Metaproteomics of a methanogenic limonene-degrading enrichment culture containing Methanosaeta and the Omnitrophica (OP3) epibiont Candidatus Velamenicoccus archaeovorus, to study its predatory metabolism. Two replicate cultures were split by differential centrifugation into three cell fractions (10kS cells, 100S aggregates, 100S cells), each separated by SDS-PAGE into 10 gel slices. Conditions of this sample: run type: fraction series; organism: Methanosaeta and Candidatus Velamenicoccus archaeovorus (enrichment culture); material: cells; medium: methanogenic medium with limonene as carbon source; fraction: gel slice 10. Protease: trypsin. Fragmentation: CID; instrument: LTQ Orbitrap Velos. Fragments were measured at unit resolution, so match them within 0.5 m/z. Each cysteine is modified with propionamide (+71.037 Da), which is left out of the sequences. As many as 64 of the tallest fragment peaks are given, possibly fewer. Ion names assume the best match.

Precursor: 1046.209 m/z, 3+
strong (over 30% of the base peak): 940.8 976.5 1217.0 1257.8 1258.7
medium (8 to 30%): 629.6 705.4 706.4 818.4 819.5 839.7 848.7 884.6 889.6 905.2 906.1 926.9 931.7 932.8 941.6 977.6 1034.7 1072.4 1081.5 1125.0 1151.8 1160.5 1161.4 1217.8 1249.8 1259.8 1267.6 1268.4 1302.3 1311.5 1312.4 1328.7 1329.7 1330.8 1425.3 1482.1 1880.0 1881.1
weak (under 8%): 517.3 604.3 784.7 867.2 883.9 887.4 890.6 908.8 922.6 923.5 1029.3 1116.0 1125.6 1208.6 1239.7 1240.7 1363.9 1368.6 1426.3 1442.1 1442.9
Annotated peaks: 517.3 -> y4; 604.3 -> y5; 629.6 -> y12++; 705.4 -> y6; 818.4 -> y7; 819.5 -> y7 M+1; 848.7 -> b15++; 889.6 -> y8; 890.6 -> y8 M+1; 905.2 -> b16++; 931.7 -> b17-H2O++; 940.8 -> b17++; 976.5 -> y9; 977.6 -> y9 M+1; 1081.5 -> b20++; 1125.0 -> b21++; 1160.5 -> b22++ or y11; 1217.0 -> b23++; 1239.7 -> y12-H2O; 1240.7 -> y12-NH3; 1257.8 -> y12; 1267.6 -> b24++; 1328.7 -> y13; 1329.7 -> y13 M+1; 1880.0 -> b17; 1881.1 -> b17 M+1
Ranking:
1. RIFSSTDLESLLM[Oxidation]GELAPLASAITSDINR, very likely
Modifications: oxidation on M13
Elemental formula: C135H226N36O47S
Calculated monoisotopic mass: 3135.6122 Da
Matched intensity: 54%
Bond coverage: 9 of 28
Measured neutral mass: 3135.605 Da